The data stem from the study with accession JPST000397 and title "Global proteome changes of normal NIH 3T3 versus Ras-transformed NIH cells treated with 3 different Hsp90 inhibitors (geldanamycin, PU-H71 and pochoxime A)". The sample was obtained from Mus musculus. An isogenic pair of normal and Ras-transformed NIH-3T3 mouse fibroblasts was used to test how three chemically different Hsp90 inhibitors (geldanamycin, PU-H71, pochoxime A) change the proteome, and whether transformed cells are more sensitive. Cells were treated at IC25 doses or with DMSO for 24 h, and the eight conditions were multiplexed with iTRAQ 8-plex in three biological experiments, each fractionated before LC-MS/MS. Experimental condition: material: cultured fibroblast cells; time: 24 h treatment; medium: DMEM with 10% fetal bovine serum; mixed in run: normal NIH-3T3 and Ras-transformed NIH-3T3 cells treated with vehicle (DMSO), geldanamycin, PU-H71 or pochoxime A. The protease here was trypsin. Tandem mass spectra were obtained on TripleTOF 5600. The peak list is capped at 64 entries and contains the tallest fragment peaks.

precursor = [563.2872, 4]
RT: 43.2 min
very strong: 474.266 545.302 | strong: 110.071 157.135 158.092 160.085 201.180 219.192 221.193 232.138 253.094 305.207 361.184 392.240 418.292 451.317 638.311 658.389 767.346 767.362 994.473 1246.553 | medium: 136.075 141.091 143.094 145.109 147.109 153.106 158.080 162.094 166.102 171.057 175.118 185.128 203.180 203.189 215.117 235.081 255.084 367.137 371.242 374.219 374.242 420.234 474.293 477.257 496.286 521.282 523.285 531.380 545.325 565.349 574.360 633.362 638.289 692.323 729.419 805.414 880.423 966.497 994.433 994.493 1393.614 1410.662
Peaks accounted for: 175.118 y1 | 232.138 y2 | 361.184 y3 | 474.266 y4 | 545.302 y5 | 658.389 y6 | 729.419 y7 | 392.240 b1 | 523.285 b2 | 638.311 b3 | 767.362 b4 | 880.423 b5 | 994.473 b6 | 1246.553 b8 | 1393.614 b9 | 158.092 y1-NH3 | 215.117 y2-NH3 | 420.234 y8-H2O++ | 157.135 internal AL-CO | 185.128 internal AL | 253.094 internal HD | 367.137 internal NHD | 110.071 Imm-H
Best hit: [iTRAQ8plex]-SMDELNHDFQALALEGR (90%)
Chemical formula: C89[13C]7H152N27[15N]O32S | Monoisotopic mass: 2249.1053 Da | Precursor mass error: +6.4 ppm | Cleavages seen: 15 of 16 | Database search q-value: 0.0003 | Protein match: Pumilio homolog 1 (Pum1, Q80U78) | Residues: 124-140 | Measured neutral mass: 2249.120 Da